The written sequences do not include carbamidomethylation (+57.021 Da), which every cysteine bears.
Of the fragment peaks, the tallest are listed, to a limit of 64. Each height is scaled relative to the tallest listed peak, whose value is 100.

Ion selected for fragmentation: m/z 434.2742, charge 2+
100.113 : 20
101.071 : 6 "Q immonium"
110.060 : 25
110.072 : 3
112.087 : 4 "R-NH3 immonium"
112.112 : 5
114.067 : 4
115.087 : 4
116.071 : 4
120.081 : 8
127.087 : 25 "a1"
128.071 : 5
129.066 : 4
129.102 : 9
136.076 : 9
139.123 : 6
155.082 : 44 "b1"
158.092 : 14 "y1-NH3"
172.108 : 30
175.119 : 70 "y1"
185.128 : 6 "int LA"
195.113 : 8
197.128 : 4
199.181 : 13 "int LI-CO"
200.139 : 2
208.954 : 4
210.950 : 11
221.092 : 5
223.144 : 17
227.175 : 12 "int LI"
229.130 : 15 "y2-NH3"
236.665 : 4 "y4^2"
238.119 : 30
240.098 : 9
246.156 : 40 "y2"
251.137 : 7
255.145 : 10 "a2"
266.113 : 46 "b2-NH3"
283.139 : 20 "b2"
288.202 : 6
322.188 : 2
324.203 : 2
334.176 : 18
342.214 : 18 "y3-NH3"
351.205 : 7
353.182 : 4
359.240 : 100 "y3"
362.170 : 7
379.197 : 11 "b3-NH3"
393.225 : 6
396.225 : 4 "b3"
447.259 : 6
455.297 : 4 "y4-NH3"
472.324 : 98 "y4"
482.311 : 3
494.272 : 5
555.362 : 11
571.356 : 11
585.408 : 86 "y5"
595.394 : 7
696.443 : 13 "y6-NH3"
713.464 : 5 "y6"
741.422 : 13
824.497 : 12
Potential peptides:
  [Delta:H(2)C(2)]-QQLILAR | 90%
Modifications: an acetaldehyde adduct on the N-terminus
Intensity explained: 66%
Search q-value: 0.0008
Protein match: 26S proteasome non-ATPase regulatory subunit 8 (PSMD8, P48556)
Taxon: Homo sapiens
Measured neutral mass: 866.534 Da

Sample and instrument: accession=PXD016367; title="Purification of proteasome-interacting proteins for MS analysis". Species: Homo sapiens. Recorded for this sample: strain: HCT116; material: cells; genotype: PSMD6-EGFP-3xFLAG knock-in (homozygous); treatment: formaldehyde cross-linking 0.2%; extract: anti-FLAG pull-down, FLAG peptide elution. Protease for the digest: trypsin. Fragment spectra were generated by HCD and measured on Q Exactive.